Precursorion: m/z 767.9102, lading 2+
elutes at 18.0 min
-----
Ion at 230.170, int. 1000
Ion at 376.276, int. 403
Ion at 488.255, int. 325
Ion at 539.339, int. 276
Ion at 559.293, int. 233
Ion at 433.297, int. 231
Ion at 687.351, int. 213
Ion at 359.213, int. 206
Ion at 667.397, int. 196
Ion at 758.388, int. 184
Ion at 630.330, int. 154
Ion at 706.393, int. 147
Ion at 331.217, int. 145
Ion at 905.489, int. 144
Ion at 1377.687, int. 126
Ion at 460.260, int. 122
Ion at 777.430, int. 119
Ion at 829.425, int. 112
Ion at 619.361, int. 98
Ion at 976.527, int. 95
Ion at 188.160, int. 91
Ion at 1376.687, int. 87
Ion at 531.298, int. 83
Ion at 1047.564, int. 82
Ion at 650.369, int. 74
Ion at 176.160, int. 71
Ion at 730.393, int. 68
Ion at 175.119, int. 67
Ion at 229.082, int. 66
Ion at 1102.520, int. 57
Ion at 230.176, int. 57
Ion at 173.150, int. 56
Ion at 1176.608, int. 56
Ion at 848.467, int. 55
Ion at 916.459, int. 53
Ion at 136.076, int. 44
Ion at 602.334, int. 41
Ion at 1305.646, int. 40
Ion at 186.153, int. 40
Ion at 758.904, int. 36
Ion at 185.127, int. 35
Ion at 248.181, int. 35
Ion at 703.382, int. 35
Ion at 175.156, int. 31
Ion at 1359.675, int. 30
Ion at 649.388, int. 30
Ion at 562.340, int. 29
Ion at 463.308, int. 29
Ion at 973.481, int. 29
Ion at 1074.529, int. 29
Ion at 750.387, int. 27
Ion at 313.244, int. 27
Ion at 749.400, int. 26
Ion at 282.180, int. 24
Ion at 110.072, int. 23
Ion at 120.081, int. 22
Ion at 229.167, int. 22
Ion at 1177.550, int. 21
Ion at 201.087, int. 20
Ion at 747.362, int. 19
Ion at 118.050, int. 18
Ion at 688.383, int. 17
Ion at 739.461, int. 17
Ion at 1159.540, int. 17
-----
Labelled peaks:
tag ion	230.170
y1	376.276
b2	488.255
b3	559.293
y2	433.297
b5	687.351
b1	359.213
b6	758.388
b4	630.330
y5	706.393
a1	331.217
y8	905.489
a2	460.260
y6	777.430
b7	829.425
y4	619.361
y9	976.527
a3	531.298
y10	1047.564
a6	730.393
b10	1102.520
y11	1176.608
y7	848.467
b8	916.459
y4-NH3	602.334
p-H2O(2+)	758.904
y3	562.340
b9	973.481
a10	1074.529
internal-EA	201.087
y5-H2O	688.383
b11	1159.540
Putative IDs:
* (+229.16)-EEAAGAASGEGK(+229.16)	0.99
Chemical formula: C58[13C]8H109N15[15N]2O24
Precursor error: +1.2 ppm
Bonds covered: 11 of 11
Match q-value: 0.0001
Measured neutral mass: 1533.806 Da
Residues the ladder does not order: none

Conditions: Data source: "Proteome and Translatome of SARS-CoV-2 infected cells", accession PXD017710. Sample species: Homo sapiens. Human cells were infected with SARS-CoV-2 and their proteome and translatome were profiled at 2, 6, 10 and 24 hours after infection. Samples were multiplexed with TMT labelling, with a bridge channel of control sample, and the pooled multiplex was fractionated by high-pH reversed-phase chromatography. Proteins were digested with trypsin. Fragment spectra were generated by HCD and measured on Q Exactive HF.